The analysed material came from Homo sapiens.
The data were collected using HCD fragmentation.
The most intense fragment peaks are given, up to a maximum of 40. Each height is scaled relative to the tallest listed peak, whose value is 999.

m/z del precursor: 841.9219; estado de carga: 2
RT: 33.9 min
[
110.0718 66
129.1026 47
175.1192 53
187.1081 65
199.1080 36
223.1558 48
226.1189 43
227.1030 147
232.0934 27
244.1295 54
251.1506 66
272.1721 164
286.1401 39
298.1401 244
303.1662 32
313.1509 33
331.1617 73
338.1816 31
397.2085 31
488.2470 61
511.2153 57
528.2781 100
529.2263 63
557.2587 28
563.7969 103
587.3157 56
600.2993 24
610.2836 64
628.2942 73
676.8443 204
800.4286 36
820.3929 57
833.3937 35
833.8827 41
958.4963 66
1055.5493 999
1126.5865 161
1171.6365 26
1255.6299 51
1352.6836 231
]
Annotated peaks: 175.12 -> y1 +R, 272.17 -> y2 +P, 488.25 -> y4 +SE, 587.32 -> y5 +V, 800.43 -> y7 +NV, 958.50 -> y9 +GT, 1055.55 -> y10 +P, 528.28 -> y10^2, 1126.59 -> y11 +A, 563.80 -> y11^2, 1255.63 -> y12 +E, 1352.68 -> y13 +P, 676.84 -> y13^2, 187.11 -> b2 +VS, 244.13 -> b3 +G, 331.16 -> b4 +S, 557.26 -> b6 +PE, 628.29 -> b7 +A, 226.12 -> b3-18, 313.15 -> b4-18, 610.28 -> b7-18, 303.17 -> a4, 600.30 -> a7, 199.11 -> internal PE-28, 227.10 -> internal PE, 232.09 -> internal SGS, 298.14 -> internal PEA
Peptide: VSGSPEAPGTNVVSEPR (almost certain, 99%)
PTMs: none
Elemental formula: C70H115N21O27
Calculated monoisotopic mass: 1681.8271 Da
Error: +1.3 ppm
From protein: UBX domain-containing protein 6 (UBXN6, Q9BZV1)
Species: Homo sapiens
Observed mass: 1681.829 Da
Residues the ladder does not order: V1-S2, G9-T10, N11-V12, S14-E15